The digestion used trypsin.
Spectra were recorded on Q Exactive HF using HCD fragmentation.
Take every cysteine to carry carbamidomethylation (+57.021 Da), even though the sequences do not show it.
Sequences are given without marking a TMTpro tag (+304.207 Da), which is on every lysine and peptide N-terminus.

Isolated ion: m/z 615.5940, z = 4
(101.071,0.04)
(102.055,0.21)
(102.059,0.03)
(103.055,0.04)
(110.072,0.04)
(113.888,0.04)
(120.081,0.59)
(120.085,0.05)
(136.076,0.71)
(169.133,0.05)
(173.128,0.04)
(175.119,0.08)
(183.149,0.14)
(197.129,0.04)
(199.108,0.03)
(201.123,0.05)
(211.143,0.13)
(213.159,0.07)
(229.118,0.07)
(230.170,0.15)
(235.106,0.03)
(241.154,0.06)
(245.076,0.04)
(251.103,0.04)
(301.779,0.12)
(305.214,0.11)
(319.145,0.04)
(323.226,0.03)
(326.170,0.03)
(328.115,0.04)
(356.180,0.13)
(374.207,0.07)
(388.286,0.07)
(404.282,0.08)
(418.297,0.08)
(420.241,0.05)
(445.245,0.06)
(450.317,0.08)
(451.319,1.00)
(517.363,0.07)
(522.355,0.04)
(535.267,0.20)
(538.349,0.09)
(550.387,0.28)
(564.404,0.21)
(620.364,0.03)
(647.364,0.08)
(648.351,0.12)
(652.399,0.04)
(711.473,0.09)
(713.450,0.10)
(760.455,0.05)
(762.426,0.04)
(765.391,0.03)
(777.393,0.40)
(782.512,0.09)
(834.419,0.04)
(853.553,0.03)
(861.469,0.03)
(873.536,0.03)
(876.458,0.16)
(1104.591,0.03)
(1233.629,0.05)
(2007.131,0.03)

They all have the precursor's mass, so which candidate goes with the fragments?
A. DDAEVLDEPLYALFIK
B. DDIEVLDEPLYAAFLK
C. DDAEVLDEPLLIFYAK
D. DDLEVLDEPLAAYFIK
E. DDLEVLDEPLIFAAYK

Answer: B
Per candidate, the matched b and y ions number 6 for A, 12 for B, 5 for C, 10 for D and 8 for E.

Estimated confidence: 99%
Marked peaks: immonium E (102.055) | immonium F (120.081) | immonium Y (136.076) | int(PL-28) (183.149) | int(DI-28) (201.123) | int(PL) (211.143) | int(VL) (213.159) | int(DI) (229.118) | int(YA) (235.106) | int(DE) (245.076) | intact tag (305.214) | int(PLY) (374.207) | b1 (420.241) | int(PLYA) (445.245) | y1 (451.319) | b2 (535.267) | y2 (564.404) | a3 (620.364) | b3 (648.351) | y3 (711.473) | b4 (777.393) | y4 (782.512) | y5 (853.553) | b5 (876.458) | b7 (1104.591) | b8 (1233.629)